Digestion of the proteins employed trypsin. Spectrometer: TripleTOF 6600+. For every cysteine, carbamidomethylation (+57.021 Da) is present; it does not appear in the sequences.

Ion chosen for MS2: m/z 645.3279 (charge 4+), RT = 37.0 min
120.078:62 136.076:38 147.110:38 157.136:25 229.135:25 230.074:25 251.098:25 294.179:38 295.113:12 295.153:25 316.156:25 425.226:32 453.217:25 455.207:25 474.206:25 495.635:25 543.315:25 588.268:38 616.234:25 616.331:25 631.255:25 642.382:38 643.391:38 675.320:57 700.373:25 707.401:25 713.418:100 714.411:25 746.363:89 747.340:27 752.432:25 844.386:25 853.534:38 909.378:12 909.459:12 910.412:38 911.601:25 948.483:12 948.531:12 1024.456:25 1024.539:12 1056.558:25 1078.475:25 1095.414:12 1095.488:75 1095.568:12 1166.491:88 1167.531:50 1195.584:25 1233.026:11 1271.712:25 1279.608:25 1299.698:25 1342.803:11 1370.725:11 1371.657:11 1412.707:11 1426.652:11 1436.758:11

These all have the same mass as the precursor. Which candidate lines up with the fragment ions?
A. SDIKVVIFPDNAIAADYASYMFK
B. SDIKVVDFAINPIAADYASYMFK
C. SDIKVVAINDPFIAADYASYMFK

Answer: C
Tally of matched b and y ions: 13 for A, 13 for B and 15 for C.

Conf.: secure
Annotated peaks: {"y1": 147.110, "y2": 294.179, "y3": 425.226, "y5": 675.320, "y6": 746.363, "y7 2+": 455.207, "y8": 1024.456, "y9": 1095.488, "y11": 1279.608, "y12": 1426.652, "b3": 316.156, "b5": 543.315, "b6": 642.382, "b7": 713.418, "b12": 1299.698, "y9-NH3": 1078.475, "a12": 1271.712, "internal YM": 295.113, "imm(F)": 120.078, "imm(Y)": 136.076}